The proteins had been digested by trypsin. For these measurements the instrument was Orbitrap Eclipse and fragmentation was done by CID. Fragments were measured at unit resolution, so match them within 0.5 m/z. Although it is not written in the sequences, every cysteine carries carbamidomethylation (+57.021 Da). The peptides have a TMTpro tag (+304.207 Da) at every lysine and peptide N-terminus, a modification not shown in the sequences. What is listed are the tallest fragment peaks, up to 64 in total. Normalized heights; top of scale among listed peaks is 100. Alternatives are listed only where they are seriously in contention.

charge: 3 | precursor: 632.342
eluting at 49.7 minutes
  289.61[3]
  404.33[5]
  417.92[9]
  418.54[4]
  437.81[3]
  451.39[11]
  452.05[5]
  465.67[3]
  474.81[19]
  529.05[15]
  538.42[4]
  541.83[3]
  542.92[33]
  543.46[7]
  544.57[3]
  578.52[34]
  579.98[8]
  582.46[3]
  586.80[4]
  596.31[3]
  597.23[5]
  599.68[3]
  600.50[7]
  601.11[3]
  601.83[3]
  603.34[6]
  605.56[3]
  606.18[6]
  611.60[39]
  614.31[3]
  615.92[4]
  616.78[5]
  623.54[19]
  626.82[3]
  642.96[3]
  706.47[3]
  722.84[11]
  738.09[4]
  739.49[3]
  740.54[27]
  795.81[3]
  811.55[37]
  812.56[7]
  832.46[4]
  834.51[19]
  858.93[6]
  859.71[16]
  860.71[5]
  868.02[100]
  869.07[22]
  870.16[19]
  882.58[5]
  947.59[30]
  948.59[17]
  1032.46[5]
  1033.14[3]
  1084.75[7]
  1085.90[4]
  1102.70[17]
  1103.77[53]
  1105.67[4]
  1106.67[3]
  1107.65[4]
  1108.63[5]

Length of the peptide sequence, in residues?
Residues: 10.

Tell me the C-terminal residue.
That is lysine (K).

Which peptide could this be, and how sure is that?
* LCQQIHAECK	99%

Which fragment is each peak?
417.92 -> b(4)²⁺; 418.54 -> b(1); 451.39 -> y(1); 474.81 -> y(5)²⁺; 542.92 -> b(6)²⁺; 578.52 -> b(7)²⁺ or b(2); 611.60 -> y(2); 642.96 -> b(8)²⁺; 706.47 -> b(3); 722.84 -> b(9)²⁺; 739.49 -> y(9)²⁺; 740.54 -> y(3); 811.55 -> y(4); 812.56 -> y(4)+i; 834.51 -> b(4); 947.59 -> b(5); 1084.75 -> b(6); 1085.90 -> b(6)+i

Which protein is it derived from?
ATP-dependent RNA helicase DDX42 (Ddx42, Q810A7), residues 338 to 347.

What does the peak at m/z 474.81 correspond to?
Peak m/z 474.81 -> y(5)²⁺: the last 5 residues (HAECK), charge 2+.

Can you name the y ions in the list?
y1, y2, y3, y4, y5 and y9.